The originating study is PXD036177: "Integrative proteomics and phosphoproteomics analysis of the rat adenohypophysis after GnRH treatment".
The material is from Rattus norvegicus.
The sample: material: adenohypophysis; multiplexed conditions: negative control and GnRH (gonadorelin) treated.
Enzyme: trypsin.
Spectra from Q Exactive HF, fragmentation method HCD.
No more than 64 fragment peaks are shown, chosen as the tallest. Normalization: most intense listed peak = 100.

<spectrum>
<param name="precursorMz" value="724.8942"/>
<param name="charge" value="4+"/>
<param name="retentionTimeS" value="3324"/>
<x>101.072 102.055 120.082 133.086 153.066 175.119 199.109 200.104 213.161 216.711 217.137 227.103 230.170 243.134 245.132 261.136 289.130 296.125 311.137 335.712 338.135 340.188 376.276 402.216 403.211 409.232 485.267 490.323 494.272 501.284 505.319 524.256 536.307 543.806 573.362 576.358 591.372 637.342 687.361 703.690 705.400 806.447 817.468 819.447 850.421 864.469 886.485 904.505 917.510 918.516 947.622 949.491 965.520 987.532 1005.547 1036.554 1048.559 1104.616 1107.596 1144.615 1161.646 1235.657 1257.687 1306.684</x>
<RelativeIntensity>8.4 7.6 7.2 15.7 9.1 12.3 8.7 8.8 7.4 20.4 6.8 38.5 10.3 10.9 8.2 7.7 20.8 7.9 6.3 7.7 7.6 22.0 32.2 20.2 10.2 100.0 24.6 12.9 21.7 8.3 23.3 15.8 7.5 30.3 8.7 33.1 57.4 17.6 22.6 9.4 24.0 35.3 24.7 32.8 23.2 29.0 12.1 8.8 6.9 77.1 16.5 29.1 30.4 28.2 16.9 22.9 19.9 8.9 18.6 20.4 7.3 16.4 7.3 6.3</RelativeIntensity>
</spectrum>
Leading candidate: [TMT6plex]-FITPESTVMLLEAQAATGGIIDPHR
ID confidence: 99%
Chemical formula: C126[13C]4H211N32[15N]O39S | Theoretical neutral mass: 2895.5367 Da | Precursor mass error: +3.8 ppm | Intensity explained: 39% | Bond coverage: 16 of 24 | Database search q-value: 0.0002 | Protein: Desmoplakin (Dsp, F1LMV6) | Residues: 2046-2070 | Protein's organism: Rattus norvegicus | Neutral mass: 2895.548 Da | Residues the ladder does not order: F1-I2, P4-E5, L10-E12, A13-Q14, G18-I20, P23-H24
Annotated peaks:
175.119	y(1)
409.232	y(3)
524.256	y(4)
637.342	y(5)
864.469	y(8)
965.520	y(9)
1036.554	y(10)
1107.596	y(11)
1306.684	y(13)
490.323	b(2)
591.372	b(3)
817.468	b(5)
904.505	b(6)
1005.547	b(7)
1104.616	b(8)
1235.657	b(9)
573.362	b(3)-H2O
886.485	b(6)-H2O
987.532	b(7)-H2O
101.072	immonium Q
102.055	immonium E
120.082	immonium F
230.170	cleaved tag